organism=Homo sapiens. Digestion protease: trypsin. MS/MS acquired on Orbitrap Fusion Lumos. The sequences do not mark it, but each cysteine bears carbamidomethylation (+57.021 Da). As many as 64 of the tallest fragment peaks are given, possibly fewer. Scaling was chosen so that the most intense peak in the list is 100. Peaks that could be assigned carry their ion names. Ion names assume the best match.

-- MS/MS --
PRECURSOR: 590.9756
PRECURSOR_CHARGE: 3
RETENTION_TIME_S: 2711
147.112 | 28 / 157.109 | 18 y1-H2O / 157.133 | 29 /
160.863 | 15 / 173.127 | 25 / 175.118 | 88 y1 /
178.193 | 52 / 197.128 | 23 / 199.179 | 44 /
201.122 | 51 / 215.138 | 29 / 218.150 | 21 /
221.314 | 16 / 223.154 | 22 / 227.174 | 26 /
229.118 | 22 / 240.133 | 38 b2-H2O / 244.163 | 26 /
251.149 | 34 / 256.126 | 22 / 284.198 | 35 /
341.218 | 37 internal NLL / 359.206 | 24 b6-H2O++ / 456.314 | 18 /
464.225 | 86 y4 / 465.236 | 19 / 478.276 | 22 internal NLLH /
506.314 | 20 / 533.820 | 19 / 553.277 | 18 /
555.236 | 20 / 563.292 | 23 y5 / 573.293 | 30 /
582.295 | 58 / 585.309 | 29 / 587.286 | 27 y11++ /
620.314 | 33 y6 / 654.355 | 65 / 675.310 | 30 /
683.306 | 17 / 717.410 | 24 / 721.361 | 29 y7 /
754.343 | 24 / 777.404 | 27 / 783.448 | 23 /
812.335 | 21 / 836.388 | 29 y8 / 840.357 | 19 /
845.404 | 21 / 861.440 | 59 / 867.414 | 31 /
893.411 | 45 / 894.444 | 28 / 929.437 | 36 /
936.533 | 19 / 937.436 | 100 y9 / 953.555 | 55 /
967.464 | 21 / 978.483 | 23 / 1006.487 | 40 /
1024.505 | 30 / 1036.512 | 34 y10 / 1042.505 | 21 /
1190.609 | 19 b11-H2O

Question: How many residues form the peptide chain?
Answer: Residue count: 16.

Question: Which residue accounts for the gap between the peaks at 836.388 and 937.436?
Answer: Taking the difference yields 101.048, in agreement with threonine (T), residue mass 101.048.

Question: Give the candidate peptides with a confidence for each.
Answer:
* EKNLLHVTDTGVGMTR (very strong, 99%)

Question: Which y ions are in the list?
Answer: y1, y4, y5, y6, y7, y8, y9, y10 and y11.